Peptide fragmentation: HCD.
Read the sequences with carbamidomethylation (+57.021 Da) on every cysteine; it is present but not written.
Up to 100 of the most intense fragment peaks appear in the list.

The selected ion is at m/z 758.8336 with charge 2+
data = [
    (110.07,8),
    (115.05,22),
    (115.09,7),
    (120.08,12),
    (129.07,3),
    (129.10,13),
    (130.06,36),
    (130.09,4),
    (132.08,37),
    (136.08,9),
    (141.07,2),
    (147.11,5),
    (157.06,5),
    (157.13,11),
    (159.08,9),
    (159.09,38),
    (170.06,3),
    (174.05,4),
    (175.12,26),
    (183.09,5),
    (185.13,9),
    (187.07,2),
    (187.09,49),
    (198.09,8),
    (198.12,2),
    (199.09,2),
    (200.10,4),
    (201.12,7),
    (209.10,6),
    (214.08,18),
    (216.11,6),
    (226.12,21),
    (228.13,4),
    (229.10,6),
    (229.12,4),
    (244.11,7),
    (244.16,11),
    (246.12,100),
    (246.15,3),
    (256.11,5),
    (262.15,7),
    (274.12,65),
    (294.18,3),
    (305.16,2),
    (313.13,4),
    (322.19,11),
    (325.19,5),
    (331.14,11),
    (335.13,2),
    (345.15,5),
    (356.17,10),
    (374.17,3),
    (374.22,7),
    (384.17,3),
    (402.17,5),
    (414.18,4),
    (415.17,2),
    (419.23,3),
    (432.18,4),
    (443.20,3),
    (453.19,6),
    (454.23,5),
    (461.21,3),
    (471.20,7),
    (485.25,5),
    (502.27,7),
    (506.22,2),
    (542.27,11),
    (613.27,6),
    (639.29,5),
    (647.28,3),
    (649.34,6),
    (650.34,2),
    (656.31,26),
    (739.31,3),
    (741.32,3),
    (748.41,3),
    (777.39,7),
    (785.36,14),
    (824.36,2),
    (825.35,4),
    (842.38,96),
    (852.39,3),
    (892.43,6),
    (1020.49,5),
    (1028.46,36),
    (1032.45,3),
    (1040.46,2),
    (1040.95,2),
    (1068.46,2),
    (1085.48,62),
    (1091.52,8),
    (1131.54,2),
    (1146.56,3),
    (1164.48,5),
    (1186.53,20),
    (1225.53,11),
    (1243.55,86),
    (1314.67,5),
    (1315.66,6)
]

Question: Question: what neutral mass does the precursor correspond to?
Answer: First m/z − 1.00728, then × 2: 1515.653 Da.

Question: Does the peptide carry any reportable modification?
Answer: Negative.

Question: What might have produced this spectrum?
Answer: SWGTGWGENGYFR
P(correct): 99%

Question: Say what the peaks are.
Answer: 246.12 = a2+, 842.38 = y7+, 1243.55 = y11+, 274.12 = b2+, 1085.48 = y9+, 159.09 = immonium W, 1028.46 = y8+, 175.12 = y1+, 656.31 = y5+, 1186.53 = y10+, 785.36 = y6+, 120.08 = immonium F, 322.19 = y2+, 542.27 = y4+, 331.14 = b3+, 1225.53 = y11-H2O+, 136.08 = immonium Y, 159.08 = int(GT), 471.20 = b5-H2O+, 613.27 = y11-H2O++, 256.11 = b2-H2O+, 639.29 = y5-NH3+, 485.25 = y3+, 345.15 = int(WGT), 402.17 = int(WGTG), 825.35 = y7-NH3+, 432.18 = b4+, 414.18 = b4-H2O+, 313.13 = b3-H2O+, 187.07 = int(GE), 141.07 = int(GT-H2O), 305.16 = y2-NH3+, 506.22 = y8-NH3++, 824.36 = y7-H2O+, 335.13 = int(NGY)

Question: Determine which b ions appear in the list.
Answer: b2, b3 and b4.

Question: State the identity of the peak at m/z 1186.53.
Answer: m/z 1186.53 is labelled y10+, which refers to the last 10 residues (TGWGENGYFR), charge 1+.

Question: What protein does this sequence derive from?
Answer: Dipeptidyl peptidase 1 (CTSC, P53634), residues 428 to 440.